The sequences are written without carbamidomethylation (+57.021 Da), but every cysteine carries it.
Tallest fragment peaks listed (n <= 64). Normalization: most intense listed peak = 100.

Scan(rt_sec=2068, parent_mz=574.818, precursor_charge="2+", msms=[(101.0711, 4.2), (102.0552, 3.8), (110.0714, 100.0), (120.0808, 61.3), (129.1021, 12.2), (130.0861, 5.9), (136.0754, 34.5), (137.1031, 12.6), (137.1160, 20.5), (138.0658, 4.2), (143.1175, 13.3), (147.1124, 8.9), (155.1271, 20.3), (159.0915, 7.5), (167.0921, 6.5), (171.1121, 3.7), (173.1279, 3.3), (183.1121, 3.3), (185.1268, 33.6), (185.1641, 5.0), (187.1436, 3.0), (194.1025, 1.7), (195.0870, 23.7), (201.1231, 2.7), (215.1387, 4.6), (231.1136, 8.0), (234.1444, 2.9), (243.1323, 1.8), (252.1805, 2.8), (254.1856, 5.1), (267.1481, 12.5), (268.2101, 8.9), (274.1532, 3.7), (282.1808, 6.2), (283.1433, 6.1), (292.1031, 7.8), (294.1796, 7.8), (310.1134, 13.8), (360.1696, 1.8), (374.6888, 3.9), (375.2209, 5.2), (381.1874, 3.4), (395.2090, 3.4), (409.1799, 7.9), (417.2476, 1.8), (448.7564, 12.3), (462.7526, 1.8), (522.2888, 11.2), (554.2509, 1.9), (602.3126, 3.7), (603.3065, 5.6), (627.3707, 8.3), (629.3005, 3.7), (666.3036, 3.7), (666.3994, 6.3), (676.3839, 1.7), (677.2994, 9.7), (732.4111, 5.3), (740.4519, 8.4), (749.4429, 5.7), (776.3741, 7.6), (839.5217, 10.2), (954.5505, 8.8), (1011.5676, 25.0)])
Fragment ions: H immonium = 110.0714; a2+ = 167.0921; y1+ = 185.1268; b2+ = 195.0870; b3-H2O+ = 292.1031; b3+ = 310.1134; a4+ = 381.1874; b4+ = 409.1799; y5+ = 627.3707; y6+ = 740.4519; y7+ = 839.5217; y8+ = 954.5505; y9+ = 1011.5676
Proposed sequence: HGDVITIIDR(+10) [confident]
PTMs: a heavy SILAC label on R10
Formula: C43[13C]6H83N11[15N]4O16
Theoretical neutral mass: 1147.6225 Da
Source protein: Proliferation marker protein Ki-67 (MKI67, P46013)

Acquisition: Organism: Homo sapiens. Experimental condition: strain: HEK293T; material: nuclear extract pull-down; extract: mononucleosome pull-down, in-gel digest; bait: H2AK119ub1 mononucleosome and unmodified H2A mononucleosome mixed. Protein digestion was performed with trypsin. The instrument in this experiment was Q Exactive; ions were fragmented by HCD.